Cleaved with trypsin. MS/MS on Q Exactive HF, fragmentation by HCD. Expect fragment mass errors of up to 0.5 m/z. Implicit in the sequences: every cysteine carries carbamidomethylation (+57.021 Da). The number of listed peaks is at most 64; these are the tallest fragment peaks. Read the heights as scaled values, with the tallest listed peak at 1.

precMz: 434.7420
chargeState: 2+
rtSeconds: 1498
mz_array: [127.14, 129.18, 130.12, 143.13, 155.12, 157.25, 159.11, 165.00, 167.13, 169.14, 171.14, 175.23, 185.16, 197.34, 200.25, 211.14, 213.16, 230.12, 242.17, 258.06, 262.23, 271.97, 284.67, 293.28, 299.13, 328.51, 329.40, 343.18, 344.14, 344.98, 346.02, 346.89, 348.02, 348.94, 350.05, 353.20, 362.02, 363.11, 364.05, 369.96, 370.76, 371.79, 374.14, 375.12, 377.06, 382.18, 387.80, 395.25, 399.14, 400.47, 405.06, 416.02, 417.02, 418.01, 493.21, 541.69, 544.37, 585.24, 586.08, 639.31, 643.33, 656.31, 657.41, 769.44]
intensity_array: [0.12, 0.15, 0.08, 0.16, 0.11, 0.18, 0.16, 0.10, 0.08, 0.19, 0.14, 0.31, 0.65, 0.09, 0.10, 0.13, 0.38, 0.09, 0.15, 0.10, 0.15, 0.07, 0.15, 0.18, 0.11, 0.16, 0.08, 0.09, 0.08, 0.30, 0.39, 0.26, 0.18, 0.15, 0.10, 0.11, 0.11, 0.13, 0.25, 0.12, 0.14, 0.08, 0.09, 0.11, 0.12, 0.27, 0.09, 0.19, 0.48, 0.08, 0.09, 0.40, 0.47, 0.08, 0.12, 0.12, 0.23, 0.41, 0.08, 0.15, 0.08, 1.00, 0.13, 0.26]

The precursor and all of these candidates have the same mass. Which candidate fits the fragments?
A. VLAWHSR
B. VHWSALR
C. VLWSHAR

Answer: A, VLAWHSR. b and y ions that find a matching peak: 11 for A, 3 for B and 7 for C.

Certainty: 0.99
Annotated peaks: 656.31 -> y(5), 185.16 -> a(2), 399.14 -> y(3), 585.24 -> y(4), 213.16 -> b(2), 175.23 -> y(1), 382.18 -> y(3)-NH3, 769.44 -> y(6), 293.28 -> y(4)²⁺, 159.11 -> immonium W, 262.23 -> y(2), 639.31 -> y(5)-NH3, 657.41 -> y(5) iso1, 586.08 -> y(4) iso1